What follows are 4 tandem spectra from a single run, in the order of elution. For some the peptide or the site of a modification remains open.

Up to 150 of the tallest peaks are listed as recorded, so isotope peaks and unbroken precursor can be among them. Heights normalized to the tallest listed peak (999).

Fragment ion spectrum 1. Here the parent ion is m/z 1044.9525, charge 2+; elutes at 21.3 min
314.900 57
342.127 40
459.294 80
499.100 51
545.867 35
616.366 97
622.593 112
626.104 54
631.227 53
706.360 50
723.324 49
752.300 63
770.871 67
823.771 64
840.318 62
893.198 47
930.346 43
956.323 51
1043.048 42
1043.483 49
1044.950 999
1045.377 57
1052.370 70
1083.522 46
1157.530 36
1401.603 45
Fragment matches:
| m/z | ion |
|---|---|
| 1044.950 | p^2 |
| 459.294 | y4 |
| 1401.603 | y12 |
| 1157.530 | y10 |
Interpretation: TSNQAADDEYEYGDAPSKK (confidence 60%)

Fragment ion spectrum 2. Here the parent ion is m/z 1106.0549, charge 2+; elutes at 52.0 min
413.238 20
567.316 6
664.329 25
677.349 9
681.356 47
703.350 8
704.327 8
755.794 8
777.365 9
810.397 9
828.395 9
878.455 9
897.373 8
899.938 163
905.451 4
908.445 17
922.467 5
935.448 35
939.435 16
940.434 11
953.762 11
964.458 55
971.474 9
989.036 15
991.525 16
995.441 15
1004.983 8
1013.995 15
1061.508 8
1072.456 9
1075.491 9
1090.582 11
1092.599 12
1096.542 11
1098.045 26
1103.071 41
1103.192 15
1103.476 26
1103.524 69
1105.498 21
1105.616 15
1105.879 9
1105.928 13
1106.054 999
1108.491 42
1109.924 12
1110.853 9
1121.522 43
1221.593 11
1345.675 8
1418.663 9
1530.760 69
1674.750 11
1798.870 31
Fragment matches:
| m/z | ion |
|---|---|
| 1106.054 | p^2 |
| 899.938 | y17^2 |
| 1103.524 | y10-H2O |
| 1530.760 | y14 |
| 964.458 | y18^2 |
| 681.356 | b7 |
| 1121.522 | y10 |
| 935.448 | y9 |
| 1798.870 | y17 |
| 664.329 | b7-NH3 |
| 413.238 | b4 |
| 991.525 | b10 |
| 1013.995 | y19^2 |
| 1090.582 | b11 |
| 777.365 | y7 |
| 1345.675 | b13-H2O |
| 1004.983 | y19-H2O^2 |
| 567.316 | b6 |
Interpretation: LAVEPGNPNVVWSASEDGTLR (confidence 90%)

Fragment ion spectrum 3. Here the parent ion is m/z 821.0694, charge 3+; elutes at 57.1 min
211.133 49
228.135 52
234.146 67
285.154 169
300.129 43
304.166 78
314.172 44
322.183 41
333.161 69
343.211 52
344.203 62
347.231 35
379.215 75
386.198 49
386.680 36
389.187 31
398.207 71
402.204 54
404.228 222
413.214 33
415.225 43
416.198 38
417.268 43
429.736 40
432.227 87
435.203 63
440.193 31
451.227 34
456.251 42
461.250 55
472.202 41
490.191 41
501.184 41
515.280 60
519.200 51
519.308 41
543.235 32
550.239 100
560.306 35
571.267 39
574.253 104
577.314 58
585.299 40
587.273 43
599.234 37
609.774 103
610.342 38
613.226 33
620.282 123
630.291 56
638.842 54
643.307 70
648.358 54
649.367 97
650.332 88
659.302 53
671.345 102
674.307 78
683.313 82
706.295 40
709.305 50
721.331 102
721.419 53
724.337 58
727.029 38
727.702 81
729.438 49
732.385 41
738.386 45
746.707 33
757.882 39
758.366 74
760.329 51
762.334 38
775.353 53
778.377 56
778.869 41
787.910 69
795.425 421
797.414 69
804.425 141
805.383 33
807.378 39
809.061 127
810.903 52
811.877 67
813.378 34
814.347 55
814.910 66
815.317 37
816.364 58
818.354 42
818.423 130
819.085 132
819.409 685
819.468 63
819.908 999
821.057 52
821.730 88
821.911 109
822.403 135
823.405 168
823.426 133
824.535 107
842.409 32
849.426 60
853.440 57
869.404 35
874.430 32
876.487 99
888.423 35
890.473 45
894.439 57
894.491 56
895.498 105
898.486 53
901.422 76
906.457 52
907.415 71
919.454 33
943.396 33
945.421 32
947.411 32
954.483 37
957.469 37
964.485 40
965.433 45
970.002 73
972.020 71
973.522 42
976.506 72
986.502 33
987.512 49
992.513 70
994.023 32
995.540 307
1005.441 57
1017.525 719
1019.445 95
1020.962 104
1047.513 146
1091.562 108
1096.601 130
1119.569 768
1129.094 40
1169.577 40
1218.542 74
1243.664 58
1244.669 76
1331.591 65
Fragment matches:
| m/z | ion |
|---|---|
| 795.425 | y7 |
| 995.540 | y9 |
| 1096.601 | y10 |
| 574.253 | b10^2 |
| 609.774 | b11^2 |
| 671.345 | b6 |
| 876.487 | y8-H2O |
| 1019.445 | b9 |
| 683.313 | b12^2 |
| 674.307 | b12-H2O^2 |
| 1244.669 | y11 isotope |
| 758.366 | b7 |
| 1218.542 | b11 |
| 907.415 | b16^2 |
| 234.146 | y2 |
| 1243.664 | y11 |
| 894.491 | y8 |
| 648.358 | y6 |
| 775.353 | b14-H2O^2 |
| 519.308 | y5 |
| 347.231 | y3 |
Interpretation: VKADEQSTC[+57.0215]QAFTTVFETALSK (confidence 99%)

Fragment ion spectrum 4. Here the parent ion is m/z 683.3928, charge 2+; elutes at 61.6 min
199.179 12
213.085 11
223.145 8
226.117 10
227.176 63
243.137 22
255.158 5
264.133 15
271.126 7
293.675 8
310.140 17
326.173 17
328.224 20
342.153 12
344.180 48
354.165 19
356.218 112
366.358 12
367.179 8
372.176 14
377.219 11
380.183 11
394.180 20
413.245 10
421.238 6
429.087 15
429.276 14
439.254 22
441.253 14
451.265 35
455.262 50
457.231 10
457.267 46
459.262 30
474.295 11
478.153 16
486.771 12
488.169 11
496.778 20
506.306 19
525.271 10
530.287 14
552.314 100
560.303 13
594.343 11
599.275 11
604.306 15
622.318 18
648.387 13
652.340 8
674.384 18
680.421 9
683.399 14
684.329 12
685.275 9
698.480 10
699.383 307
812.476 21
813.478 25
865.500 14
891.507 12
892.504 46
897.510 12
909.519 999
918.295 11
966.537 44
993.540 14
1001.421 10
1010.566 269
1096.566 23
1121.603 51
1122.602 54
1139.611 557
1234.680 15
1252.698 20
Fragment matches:
| m/z | ion |
|---|---|
| 909.519 | y7 |
| 1139.611 | y9 |
| 699.383 | y5 |
| 1010.566 | y8 |
| 356.218 | b3 |
| 552.314 | y4 |
| 227.176 | b2 |
| 1122.602 | y9-H2O isotope |
| 1121.603 | y9-H2O |
| 455.262 | y7^2 |
| 344.180 | LET internal |
| 457.267 | b4 |
| 451.265 | y3 |
| 459.262 | TPIF internal |
| 439.254 | b4-H2O |
| 812.476 | y6 |
| 496.778 | y8-H2O^2 |
| 1252.698 | y10 |
| 328.224 | a3 |
| 674.384 | p-H2O^2 |
| 326.173 | LET-H2O internal |
| 1234.680 | y10-H2O |
| 993.540 | y8-NH3 |
| 199.179 | a2 |
| 897.510 | b8-H2O |
| 891.507 | y7-H2O |
| 525.271 | IFTY internal |
Interpretation: LLETPIFTYLR (confidence 99%)

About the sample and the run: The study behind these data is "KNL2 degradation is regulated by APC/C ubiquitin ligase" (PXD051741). Source organism: Arabidopsis thaliana. Protease used: trypsin. Run on maXis.